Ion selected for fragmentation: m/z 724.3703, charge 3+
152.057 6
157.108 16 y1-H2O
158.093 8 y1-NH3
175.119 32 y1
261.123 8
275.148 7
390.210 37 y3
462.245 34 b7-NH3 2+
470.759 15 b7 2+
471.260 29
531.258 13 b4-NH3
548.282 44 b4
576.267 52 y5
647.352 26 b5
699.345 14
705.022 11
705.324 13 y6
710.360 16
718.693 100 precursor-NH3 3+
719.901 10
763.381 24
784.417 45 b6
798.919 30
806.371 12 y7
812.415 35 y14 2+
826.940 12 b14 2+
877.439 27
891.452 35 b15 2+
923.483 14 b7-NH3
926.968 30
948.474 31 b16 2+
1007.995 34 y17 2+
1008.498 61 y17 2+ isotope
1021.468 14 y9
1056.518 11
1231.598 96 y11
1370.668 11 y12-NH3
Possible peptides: {"RYVEVHRPLSQTEGENTR": "99%"}
Chemical formula: C91H147N31O31; Matched intensity: 78%; Backbone bonds with an ion: 13 of 17; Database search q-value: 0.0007; Neutral mass: 2170.089 Da

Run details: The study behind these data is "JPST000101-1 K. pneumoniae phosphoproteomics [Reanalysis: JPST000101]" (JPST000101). organism=Klebsiella pneumoniae. Protein digestion was performed with trypsin. Instrument = TripleTOF 5600.